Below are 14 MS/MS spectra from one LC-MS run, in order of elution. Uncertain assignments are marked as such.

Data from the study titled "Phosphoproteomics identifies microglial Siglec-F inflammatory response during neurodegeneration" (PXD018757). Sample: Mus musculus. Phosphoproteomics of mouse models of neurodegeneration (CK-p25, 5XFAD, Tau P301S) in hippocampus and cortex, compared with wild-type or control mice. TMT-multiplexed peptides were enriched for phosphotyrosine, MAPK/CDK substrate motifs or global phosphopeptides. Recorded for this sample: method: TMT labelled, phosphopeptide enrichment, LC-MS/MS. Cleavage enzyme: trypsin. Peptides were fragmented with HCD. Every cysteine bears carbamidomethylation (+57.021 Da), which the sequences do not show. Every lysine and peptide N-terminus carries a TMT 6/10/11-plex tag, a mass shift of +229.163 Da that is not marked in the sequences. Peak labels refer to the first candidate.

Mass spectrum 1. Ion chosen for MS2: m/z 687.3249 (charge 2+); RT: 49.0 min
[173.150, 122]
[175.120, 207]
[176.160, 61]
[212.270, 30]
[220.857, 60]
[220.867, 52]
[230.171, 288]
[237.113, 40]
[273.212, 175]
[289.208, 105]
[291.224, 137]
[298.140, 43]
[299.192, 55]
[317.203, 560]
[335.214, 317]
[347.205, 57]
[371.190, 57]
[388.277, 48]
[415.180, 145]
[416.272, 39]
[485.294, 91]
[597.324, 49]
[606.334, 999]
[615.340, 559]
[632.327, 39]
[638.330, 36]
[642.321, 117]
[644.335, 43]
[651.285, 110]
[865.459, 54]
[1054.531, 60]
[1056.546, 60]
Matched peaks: b1 (317.20) | intact tag (230.17) | y1 (175.12) | a1 (289.21) | b3-H3PO4 (485.29) | y3 (347.21) | a2 (388.28) | y6 (644.34) | PAE internal (298.14) | b4-H3PO4 (632.33) | b2 (416.27) | parent-H3PO4²⁺ (638.33)
Call: SVS[Phospho]M[Oxidation]PAETAR
P(correct): 90%
Also possible: S[Phospho]VSM[Oxidation]PAETAR, probability 10%
Positional isomers that this scan does not fully resolve.
Cleavages seen: 5 of 9; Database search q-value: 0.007; Measured neutral mass: 1372.635 Da

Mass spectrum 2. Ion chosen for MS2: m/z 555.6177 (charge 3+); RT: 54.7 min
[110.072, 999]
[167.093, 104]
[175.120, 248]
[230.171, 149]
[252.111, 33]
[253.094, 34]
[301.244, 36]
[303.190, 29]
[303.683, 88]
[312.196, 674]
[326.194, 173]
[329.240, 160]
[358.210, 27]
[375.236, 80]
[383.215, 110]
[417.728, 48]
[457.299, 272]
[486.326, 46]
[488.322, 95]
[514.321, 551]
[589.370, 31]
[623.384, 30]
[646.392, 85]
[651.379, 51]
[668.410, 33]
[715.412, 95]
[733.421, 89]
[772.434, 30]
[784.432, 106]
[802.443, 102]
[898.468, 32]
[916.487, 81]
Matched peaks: immonium H (110.07) | b3 (514.32) | b2 (457.30) | y1 (175.12) | b4²⁺ (326.19) | b1 (329.24) | intact tag (230.17) | b5²⁺ (383.22) | y8-H3PO4 (802.44) | y4 (488.32) | y7-H2O (715.41) | y7 (733.42) | y6 (646.39) | y9-H3PO4 (916.49) | y3 (375.24) | b4 (651.38) | b6-H3PO4²⁺ (417.73) | a3 (486.33) | a1 (301.24) | HN internal (252.11) | y5 (589.37) | a4 (623.38) | y3-NH3 (358.21)
Call: VQGHNS[Phospho]SGTLSIR
P(correct): 98%
Also possible: none close
Cleavages seen: 11 of 12; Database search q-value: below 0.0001; Measured neutral mass: 1663.831 Da

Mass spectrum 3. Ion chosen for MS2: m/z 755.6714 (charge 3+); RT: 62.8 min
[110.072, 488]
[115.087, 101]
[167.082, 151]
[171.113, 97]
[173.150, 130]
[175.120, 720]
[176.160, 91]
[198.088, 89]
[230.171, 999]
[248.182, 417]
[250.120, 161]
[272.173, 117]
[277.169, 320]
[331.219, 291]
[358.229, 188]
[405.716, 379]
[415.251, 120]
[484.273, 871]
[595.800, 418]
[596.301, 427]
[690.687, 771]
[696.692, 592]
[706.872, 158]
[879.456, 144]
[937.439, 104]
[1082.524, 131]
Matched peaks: intact tag (230.17) | b3-H3PO4 (484.27) | y1 (175.12) | y11²⁺+i (596.30) | y11²⁺ (595.80) | y7²⁺ (405.72) | y2 (331.22) | b1 (358.23) | b2 (415.25)
Call: QGS[Phospho]PTQS[Phospho]PPADTSFGSRR
P(correct): 75%
Also possible: QGS[Phospho]PT[Phospho]QSPPADTSFGSRR, probability 10%
Positional isomers that this scan does not fully resolve.
Measured neutral mass: 2263.992 Da

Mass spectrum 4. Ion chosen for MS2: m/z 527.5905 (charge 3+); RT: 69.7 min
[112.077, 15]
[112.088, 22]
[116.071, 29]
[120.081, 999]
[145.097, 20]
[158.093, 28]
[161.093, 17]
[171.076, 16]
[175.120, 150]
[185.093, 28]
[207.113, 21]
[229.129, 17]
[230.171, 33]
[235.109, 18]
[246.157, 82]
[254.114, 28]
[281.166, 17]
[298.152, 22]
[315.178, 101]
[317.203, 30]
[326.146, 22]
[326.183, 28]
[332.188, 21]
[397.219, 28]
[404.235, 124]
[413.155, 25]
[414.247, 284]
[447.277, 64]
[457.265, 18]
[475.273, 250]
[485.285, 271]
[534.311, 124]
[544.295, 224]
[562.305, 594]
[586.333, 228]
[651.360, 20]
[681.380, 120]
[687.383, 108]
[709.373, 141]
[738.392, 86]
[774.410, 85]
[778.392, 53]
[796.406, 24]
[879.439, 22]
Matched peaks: immonium F (120.08) | b4 (562.31) | y4-H3PO4 (414.25) | y5-H3PO4 (485.29) | b3 (475.27) | y6-H3PO4 (586.33) | b4-H2O (544.30) | y1 (175.12) | b5 (709.37) | b2 (404.24) | a4 (534.31) | a5 (681.38) | y7-H3PO4 (687.38) | y3-H3PO4 (315.18) | y8-H3PO4 (774.41) | y2 (246.16) | a3 (447.28) | b6-H2O (778.39) | intact tag (230.17) | b1 (317.20) | y1-NH3 (158.09) | y3 (413.16) | b6 (796.41) | immonium R-NH3 (112.09) | b7-H2O (879.44) | SF-CO internal (207.11) | SF internal (235.11) | b3-H2O (457.27) | y2-NH3 (229.13)
Call: SSASFSTTAVS[Phospho]AR
P(correct): 99%
Also possible: none close
Cleavages seen: 9 of 12; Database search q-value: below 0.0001; Measured neutral mass: 1579.750 Da

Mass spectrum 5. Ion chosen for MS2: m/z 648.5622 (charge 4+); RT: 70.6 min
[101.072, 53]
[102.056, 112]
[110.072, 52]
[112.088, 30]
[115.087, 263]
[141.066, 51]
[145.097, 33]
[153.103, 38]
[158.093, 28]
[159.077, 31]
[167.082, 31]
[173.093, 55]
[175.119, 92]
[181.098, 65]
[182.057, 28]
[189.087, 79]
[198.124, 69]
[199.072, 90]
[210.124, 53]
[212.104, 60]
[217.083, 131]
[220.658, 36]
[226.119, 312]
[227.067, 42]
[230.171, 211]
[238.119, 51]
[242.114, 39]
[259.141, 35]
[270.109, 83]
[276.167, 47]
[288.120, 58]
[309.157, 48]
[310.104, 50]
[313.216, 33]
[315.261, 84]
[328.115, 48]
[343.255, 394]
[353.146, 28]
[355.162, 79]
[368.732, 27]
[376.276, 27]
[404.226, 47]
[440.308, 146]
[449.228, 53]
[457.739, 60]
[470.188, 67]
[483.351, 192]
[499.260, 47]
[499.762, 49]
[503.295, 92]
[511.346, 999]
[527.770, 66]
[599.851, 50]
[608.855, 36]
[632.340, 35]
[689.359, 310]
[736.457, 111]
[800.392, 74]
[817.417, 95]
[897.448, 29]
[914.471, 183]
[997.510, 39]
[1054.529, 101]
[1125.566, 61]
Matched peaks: b3 (511.35) | b1 (343.26) | PQ internal (226.12) | y6 (689.36) | intact tag (230.17) | a3 (483.35) | y8 (914.47) | b2 (440.31) | DT internal (217.08) | immonium E (102.06) | b5 (736.46) | y10-H3PO4 (1054.53) | y7 (817.42) | y1 (175.12) | y4 (503.30) | DT-H2O internal (199.07) | a1 (315.26) | DTA-H2O internal (270.11) | PQE internal (355.16) | DT-CO internal (189.09) | y7-NH3 (800.39) | PQ-CO internal (198.12) | PQED internal (470.19) | y10-H3PO4²⁺ (527.77) | y11-H3PO4 (1125.57) | y8²⁺ (457.74) | DTA internal (288.12) | TA internal (173.09) | y8-NH3²⁺ (449.23) | immonium Q (101.07) | AS-H2O internal (141.07) | y9-H3PO4²⁺+i (499.76) | y3 (404.23) | y2 (276.17) | y9-H3PO4²⁺ (499.26) | y9-H3PO4 (997.51) | y2-NH3 (259.14) | y5 (632.34) | TA-CO internal (145.10) | AS internal (159.08) | immonium R-NH3 (112.09) | y8-NH3 (897.45) | y1-NH3 (158.09)
Call: LPAPQEDTASEAGT[Phospho]PQGEVQTR
P(correct): 99%
Also possible: none close
Cleavages seen: 12 of 21; Measured neutral mass: 2590.220 Da

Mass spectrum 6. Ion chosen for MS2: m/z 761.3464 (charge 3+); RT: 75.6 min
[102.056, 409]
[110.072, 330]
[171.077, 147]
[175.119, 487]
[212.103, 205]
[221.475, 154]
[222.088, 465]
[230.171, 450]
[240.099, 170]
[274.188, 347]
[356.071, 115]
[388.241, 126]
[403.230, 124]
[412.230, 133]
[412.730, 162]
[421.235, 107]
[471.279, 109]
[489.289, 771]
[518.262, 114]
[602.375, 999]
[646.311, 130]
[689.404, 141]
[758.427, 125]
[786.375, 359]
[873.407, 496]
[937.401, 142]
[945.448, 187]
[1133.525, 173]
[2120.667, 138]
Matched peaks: b4 (602.38) | b3 (489.29) | y8-CH4SO (873.41) | y1 (175.12) | intact tag (230.17) | immonium E (102.06) | y7-CH4SO (786.38) | y2 (274.19) | y8 (937.40) | b5 (689.40) | y5 (646.31) | b2 (388.24) | b6-H3PO4 (758.43) | y3 (403.23) | y4 (518.26) | b3-H2O (471.28)
Call: SATLSS[Phospho]TESTASGM[Oxidation]QDEVR
P(correct): 40%
Also possible: SATLSSTES[Phospho]TASGM[Oxidation]QDEVR, probability 25%; SATLSST[Phospho]ESTASGM[Oxidation]QDEVR, probability 15%; SATLSSTEST[Phospho]ASGM[Oxidation]QDEVR, probability 15%
Positional isomers that this scan does not fully resolve.
Measured neutral mass: 2281.017 Da

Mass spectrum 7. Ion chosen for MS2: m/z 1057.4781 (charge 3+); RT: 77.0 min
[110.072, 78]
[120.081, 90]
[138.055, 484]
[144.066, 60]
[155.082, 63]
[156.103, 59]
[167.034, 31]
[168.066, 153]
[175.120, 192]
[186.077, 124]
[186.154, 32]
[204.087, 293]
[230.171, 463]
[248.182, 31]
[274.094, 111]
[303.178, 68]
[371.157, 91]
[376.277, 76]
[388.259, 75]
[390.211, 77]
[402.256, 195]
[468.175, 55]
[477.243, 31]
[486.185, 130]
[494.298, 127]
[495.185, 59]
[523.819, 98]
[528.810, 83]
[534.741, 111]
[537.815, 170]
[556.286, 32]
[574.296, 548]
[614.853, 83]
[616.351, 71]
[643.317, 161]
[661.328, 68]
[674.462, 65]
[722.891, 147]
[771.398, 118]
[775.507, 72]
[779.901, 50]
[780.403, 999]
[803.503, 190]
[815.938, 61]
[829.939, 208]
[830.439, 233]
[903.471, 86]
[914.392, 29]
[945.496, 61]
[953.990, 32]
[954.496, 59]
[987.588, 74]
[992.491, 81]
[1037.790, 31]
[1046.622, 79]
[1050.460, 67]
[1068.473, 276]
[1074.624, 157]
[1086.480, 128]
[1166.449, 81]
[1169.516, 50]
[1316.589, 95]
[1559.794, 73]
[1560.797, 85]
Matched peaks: b11²⁺ (780.40) | y5 (574.30) | intact tag (230.17) | b12²⁺+i (830.44) | b12²⁺ (829.94) | b3²⁺ (402.26) | y1 (175.12) | b3 (803.50) | b6²⁺ (537.82) | y6-H3PO4 (643.32) | b6 (1074.62) | b10²⁺ (722.89) | PGTDD internal (486.19) | y11-H3PO4 (1086.48) | b5²⁺ (494.30) | b11-H2O²⁺ (771.40) | PGTD internal (371.16) | immonium F (120.08) | b13²⁺ (903.47) | b11+i (1560.80) | b8²⁺ (614.85) | b6-H2O²⁺ (528.81) | y11-H2O (1166.45) | a6 (1046.62) | y3 (390.21) | b5 (987.59) | b11 (1559.79) | a3 (775.51) | y2 (303.18) | b2 (674.46) | PG internal (155.08) | y5-H2O (556.29) | y4 (477.24)
Call: SKEPSSPGTDDVFT[Phospho]PGSSDS[Phospho]PSSQR
P(correct): 50%
Also possible: SKEPSSPGTDDVFT[Phospho]PGSS[Phospho]DSPSSQR, probability 15%; SKEPSSPGTDDVFT[Phospho]PGS[Phospho]SDSPSSQR, probability 15%; SKEPSSPGTDDVFTPGSS[Phospho]DS[Phospho]PSSQR, probability 5%
Positional isomers that this scan does not fully resolve.
Measured neutral mass: 3169.412 Da

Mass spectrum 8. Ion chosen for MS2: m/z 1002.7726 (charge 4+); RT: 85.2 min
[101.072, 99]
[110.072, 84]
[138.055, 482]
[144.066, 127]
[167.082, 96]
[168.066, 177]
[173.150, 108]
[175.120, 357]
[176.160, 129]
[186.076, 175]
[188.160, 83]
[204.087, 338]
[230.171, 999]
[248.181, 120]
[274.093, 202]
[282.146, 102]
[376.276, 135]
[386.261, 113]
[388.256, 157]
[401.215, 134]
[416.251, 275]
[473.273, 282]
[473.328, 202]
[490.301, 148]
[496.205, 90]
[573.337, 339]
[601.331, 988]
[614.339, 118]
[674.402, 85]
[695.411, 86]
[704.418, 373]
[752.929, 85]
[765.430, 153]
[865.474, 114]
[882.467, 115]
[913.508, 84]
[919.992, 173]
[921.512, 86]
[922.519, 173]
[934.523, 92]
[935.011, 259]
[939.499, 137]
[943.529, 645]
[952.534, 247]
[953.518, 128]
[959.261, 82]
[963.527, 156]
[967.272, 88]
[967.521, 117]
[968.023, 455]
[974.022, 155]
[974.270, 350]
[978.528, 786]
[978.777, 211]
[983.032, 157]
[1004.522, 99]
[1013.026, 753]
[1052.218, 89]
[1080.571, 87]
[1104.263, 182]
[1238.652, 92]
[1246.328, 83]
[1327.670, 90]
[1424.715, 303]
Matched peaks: intact tag (230.17) | b3 (601.33) | b17²⁺ (1013.03) | y15-H3PO4²⁺ (943.53) | y10²⁺ (704.42) | y1 (175.12) | a3 (573.34) | b2 (473.27) | b1 (416.25) | b15²⁺ (919.99) | a1 (388.26) | b12²⁺ (765.43) | y3 (401.22) | y8 (953.52) | y5 (614.34) | b6 (882.47) | PPS internal (282.15) | immonium Q (101.07) | PPDAD internal (496.21) | b8 (1080.57) | y10-H2O²⁺ (695.41)
Call: WGQPPSPTPVPRPPDADPNTPS[Phospho]PKPLEGRPER
P(correct): 80%
Also possible: WGQPPSPTPVPRPPDADPNT[Phospho]PSPKPLEGRPER, probability 5%
Positional isomers that this scan does not fully resolve.
Measured neutral mass: 4007.061 Da

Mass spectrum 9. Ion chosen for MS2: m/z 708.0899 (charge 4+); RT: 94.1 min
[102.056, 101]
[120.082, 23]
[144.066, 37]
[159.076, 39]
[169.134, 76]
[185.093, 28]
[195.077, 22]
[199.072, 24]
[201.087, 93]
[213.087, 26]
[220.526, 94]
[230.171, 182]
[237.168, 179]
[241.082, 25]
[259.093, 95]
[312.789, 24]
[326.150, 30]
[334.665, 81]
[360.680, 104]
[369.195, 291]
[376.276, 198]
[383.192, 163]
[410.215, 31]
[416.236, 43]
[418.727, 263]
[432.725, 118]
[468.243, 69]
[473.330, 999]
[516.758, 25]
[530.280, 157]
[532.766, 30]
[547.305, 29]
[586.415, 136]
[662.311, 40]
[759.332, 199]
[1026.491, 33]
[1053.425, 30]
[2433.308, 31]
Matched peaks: y2 (473.33) | b5-H3PO4 (759.33) | y1 (376.28) | intact tag (230.17) | y2²⁺ (237.17) | b3 (530.28) | y3 (586.42) | immonium E (102.06) | EE internal (259.09) | AE internal (201.09) | b2 (416.24) | TG internal (159.08) | b8-H3PO4 (1026.49) | b7 (1053.43) | EE-H2O internal (241.08)
Call: ADNCS[Phospho]PVAEEETTGSAESVLPK
P(correct): 90%
Also possible: none close
Cleavages seen: 6 of 21; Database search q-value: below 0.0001; Measured neutral mass: 2828.330 Da

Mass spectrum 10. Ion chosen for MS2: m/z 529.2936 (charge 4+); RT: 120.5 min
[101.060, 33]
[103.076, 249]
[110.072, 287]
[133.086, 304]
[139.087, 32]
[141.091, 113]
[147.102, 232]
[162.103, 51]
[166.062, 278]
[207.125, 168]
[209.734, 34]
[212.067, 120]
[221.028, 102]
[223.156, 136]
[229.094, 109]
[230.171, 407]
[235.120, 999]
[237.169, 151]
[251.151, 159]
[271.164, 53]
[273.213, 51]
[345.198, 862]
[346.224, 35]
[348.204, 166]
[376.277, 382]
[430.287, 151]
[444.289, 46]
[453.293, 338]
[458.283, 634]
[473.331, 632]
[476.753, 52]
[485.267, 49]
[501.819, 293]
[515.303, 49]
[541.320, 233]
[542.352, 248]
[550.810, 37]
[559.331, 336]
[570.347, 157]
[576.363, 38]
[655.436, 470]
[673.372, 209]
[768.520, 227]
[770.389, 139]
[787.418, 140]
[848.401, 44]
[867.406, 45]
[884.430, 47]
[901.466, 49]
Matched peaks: PH internal (235.12) | b1 (345.20) | b2 (458.28) | y2 (473.33) | y4-H3PO4 (655.44) | intact tag (230.17) | y1 (376.28) | y6-H3PO4²⁺ (453.29) | b3 (559.33) | y7-H3PO4²⁺ (501.82) | immonium H (110.07) | y3-H3PO4 (542.35) | b3-H2O (541.32) | y5-H3PO4 (768.52) | b4 (673.37) | PH-CO internal (207.13) | IPH internal (348.20) | HL internal (251.15) | a2 (430.29) | y2²⁺ (237.17) | b5 (787.42) | b5-NH3 (770.39) | HL-CO internal (223.16) | NN internal (229.09) | b6 (901.47) | b6-NH3 (884.43) | y7²⁺ (550.81)
Call: DLTNNNIPHLLS[Phospho]PK
P(correct): 99%
Also possible: none close
Cleavages seen: 9 of 13; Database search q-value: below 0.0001; Measured neutral mass: 2113.145 Da

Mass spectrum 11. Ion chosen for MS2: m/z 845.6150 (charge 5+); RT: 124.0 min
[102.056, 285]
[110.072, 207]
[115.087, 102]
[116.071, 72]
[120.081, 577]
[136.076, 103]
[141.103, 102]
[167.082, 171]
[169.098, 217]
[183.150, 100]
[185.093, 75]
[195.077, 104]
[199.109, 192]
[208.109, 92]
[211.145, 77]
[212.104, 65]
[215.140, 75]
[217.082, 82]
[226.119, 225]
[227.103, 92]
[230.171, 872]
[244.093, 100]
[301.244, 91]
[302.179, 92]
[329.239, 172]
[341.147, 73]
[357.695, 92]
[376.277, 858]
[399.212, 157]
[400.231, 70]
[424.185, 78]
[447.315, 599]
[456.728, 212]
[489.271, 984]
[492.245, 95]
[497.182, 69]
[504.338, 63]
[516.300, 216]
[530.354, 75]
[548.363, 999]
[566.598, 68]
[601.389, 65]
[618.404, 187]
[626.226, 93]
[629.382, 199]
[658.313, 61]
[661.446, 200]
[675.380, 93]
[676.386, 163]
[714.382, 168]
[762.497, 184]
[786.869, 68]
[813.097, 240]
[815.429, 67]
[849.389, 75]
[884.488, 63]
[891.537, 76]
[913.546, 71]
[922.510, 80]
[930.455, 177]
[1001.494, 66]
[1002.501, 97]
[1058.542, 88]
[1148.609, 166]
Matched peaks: y3 (548.36) | b2 (489.27) | intact tag (230.17) | y1 (376.28) | y2 (447.32) | immonium F (120.08) | immonium E (102.06) | PQ internal (226.12) | y4 (661.45) | y5 (762.50) | b6 (930.46) | b1 (329.24) | b4 (714.38) | EN internal (244.09) | a1 (301.24) | b15²⁺ (1058.54) | TD internal (217.08) | y6 (891.54) | TL internal (215.14) | y3-H2O (530.35) | b5 (815.43) | b7 (1001.49)
Call: VCPQTDAENATDNKLISESS[Phospho]PM[Oxidation]NEFETLTAK
P(correct): 60%
Also possible: VCPQTDAENATDNKLISES[Phospho]SPM[Oxidation]NEFETLTAK, probability 15%; VCPQTDAENATDNKLIS[Phospho]ESSPM[Oxidation]NEFETLTAK, probability 15%
Positional isomers that this scan does not fully resolve.
Measured neutral mass: 4223.039 Da

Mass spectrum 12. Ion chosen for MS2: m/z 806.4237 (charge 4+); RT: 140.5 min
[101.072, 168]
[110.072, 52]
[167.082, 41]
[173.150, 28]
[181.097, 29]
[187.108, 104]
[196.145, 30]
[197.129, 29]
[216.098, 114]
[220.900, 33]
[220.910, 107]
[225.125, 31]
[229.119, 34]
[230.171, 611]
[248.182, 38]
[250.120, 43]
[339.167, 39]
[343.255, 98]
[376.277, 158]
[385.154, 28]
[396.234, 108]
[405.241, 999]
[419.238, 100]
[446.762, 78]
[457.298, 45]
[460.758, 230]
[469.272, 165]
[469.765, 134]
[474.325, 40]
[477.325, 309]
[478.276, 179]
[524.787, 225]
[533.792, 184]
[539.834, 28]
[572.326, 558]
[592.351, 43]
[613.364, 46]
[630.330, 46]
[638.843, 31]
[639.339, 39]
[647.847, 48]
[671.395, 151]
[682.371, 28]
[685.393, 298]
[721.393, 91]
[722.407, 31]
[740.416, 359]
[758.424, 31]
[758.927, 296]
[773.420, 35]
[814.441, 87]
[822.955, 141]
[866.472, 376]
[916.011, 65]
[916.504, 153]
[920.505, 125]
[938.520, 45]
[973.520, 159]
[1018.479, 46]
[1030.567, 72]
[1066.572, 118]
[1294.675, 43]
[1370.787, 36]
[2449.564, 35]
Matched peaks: intact tag (230.17) | b4 (572.33) | y11²⁺ (866.47) | b6-H3PO4 (740.42) | y2 (477.33) | y8²⁺ (685.39) | y9²⁺ (758.93) | immonium Q (101.07) | y13²⁺ (973.52) | y1 (376.28) | b5 (671.40) | y10²⁺ (822.96) | b9-H3PO4 (1066.57) | SQ internal (216.10) | VS internal (187.11) | b1 (343.26) | y4 (721.39) | y10-NH3²⁺ (814.44) | y12²⁺ (916.01) | b8-H2O (1018.48) | y6²⁺ (613.36) | b8-H3PO4 (938.52) | b3 (457.30) | y3 (592.35) | ID internal (229.12) | y5²⁺ (539.83)
Call: LGGDVS[Phospho]PTQIDVSQFGSFKEDTK
P(correct): 90%
Also possible: LGGDVSPT[Phospho]QIDVSQFGSFKEDTK, probability 5%
Positional isomers that this scan does not fully resolve.
Cleavages seen: 16 of 22; Measured neutral mass: 3221.666 Da

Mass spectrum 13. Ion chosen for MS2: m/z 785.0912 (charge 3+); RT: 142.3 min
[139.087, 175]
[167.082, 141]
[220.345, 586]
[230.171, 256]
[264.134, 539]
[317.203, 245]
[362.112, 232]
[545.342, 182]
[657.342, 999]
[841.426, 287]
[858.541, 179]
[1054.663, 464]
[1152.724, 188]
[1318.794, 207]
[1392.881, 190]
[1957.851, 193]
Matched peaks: b4 (657.34) | y10 (1054.66) | b6 (841.43) | intact tag (230.17) | b1 (317.20) | PPS[Phospho] internal (362.11) | y5 (545.34) | y8 (858.54)
Call: SPQDPSPPS[Phospho]PPVSLISALVR
P(correct): 85%
Also possible: none close
Cleavages seen: 6 of 19; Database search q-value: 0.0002; Measured neutral mass: 2352.252 Da

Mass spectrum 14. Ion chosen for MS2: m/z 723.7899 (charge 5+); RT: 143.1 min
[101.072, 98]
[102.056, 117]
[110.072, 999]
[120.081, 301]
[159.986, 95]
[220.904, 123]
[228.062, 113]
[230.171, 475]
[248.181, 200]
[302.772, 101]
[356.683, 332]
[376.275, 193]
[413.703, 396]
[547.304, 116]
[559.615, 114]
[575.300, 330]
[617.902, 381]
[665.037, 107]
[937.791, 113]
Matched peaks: immonium H (110.07) | intact tag (230.17) | b7²⁺ (413.70) | y6²⁺ (617.90) | b6²⁺ (356.68) | b5 (575.30) | y1 (376.28) | immonium E (102.06) | a5 (547.30) | immonium Q (101.07)
Call: GGSGSHNWGTVKDELTES[Phospho]PKYIQK
P(correct): 50%
Also possible: none close
Measured neutral mass: 3613.913 Da